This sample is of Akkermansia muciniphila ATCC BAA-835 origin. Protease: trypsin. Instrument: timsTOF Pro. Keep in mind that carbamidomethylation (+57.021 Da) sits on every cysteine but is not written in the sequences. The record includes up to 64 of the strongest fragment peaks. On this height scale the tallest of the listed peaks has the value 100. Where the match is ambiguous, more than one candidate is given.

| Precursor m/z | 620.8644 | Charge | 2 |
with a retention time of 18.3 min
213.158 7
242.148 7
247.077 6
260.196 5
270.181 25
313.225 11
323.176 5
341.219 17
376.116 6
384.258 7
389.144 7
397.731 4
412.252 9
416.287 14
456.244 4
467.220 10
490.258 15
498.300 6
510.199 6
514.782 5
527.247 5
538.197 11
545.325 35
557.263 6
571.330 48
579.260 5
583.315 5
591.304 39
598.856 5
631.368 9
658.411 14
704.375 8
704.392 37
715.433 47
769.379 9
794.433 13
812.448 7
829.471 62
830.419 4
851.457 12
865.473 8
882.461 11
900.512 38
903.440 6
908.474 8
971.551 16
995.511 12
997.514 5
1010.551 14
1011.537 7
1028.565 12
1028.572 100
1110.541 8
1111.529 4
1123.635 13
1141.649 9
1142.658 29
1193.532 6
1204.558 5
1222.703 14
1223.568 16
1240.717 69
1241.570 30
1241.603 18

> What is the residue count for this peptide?
Number of residues: 13.

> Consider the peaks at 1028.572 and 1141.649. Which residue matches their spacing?
The step is 113.077; leucine or isoleucine (L/I) has residue mass 113.084 and matches it.

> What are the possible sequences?
VLGAANGIEGVLK (99%)

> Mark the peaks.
{"y2+ +LK": 260.196, "y4+ +GV": 416.287, "y5+ +E": 545.325, "y6+ +I": 658.411, "y7+ +G": 715.433, "y8+ +N": 829.471, "y9+ +A": 900.512, "y10+ +A": 971.551, "y11+ +G": 1028.572, "y11++": 514.782, "y12+ +L": 1141.649, "y12++": 571.330, "b2+ +VL": 213.158, "b3+ +G": 270.181, "b4+ +A": 341.219, "b5+ +A": 412.252, "b7+ +NG": 583.315, "b10+ +IEG": 882.461, "y8-NH3+": 812.448, "y11-H2O+": 1010.551, "y11-NH3+": 1011.537, "y12-H2O+": 1123.635, "a5+": 384.258, "precursor+": 1240.717, "int. LGA": 242.148}
Another precursor seems to contribute: MDSGFLTSIDR (2+, m/z 621.29): y4+ 490.258, b5+ 538.197, y5+ 591.304, y6+ 704.392, y7+ 851.457, y8+ 908.474, y9+ 995.511, y10+ 1110.541